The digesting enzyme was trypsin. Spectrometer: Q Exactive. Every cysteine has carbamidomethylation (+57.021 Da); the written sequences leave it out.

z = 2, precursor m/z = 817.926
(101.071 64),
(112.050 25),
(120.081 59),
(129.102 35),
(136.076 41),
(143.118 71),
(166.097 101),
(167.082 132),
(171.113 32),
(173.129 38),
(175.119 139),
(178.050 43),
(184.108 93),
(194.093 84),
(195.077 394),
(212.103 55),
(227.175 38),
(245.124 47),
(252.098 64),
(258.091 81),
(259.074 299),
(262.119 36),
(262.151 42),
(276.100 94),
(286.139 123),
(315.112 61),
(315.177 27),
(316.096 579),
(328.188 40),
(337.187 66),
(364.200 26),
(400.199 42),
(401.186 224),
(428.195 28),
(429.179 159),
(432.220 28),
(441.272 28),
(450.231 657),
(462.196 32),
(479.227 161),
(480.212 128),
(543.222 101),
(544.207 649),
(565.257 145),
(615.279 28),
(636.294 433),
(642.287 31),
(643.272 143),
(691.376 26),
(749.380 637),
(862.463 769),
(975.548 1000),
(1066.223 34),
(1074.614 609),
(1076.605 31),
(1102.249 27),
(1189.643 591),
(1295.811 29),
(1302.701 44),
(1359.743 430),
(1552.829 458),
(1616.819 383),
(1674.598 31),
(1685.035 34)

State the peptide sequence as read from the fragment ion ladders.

The neutral mass is 1633.837 Da for the 2+ precursor at m/z 817.926.

y series from the C-terminal end, starting value H2O + H+ (19.018):
y1 175.119: +156.101 = R
y2 262.151: +87.032 = S
y4 450.231: +188.080 = a gap that fits G + M, or S + T (order open)
y5 565.257: +115.026 = D
y6 636.294: +71.037 = A
y7 749.380: +113.086 = L/I
y8 862.463: +113.083 = L/I
y9 975.548: +113.085 = L/I
y10 1074.614: +99.066 = V
y11 1189.643: +115.029 = D
y13 1359.743: +170.100 = a gap that fits A + V, or G + L/I (order open)
What remains between the final y ion and the whole peptide (MH+)? 275.10 = a gap that fits M(+15.99) + Q (order open)

That gives (275.10 Da)(170.100 Da)DVLLLAD(188.080 Da)SR; these steps do not settle the rest. L is written for L/I.

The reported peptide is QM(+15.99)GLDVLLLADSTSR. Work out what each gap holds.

QM(+15.99) accounts for the 275.10 gap (calc. 275.094).
GL accounts for the 170.100 gap (calc. 170.106).
ST accounts for the 188.080 gap (calc. 188.080).
Its calculated mass is 1633.835 Da, and the precursor gives 1633.837.

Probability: 99%
Peak labels: y1 (175.119), y2 (262.151), y4 (450.231), y5 (565.257), y6 (636.294), y7 (749.380), y8 (862.463), y9 (975.548), y10 (1074.614), y11 (1189.643), y13 (1359.743), b2 (276.100), y2-NH3 (245.124), y4-H2O (432.220), b2-CH4SO (212.103), b2-H2O (258.091), b2-NH3 (259.074), b3-H2O (315.112), b3-NH3 (316.096), b4-H2O (428.195), b4-NH3 (429.179), b5-H2O (543.222), b5-NH3 (544.207), b6-H2O (642.287), b6-NH3 (643.272), a1 (101.071), GL-CO internal (143.118), GL internal (171.113), LL internal (227.175), GLD internal (286.139), LDV internal (328.188), LDVL internal (441.272)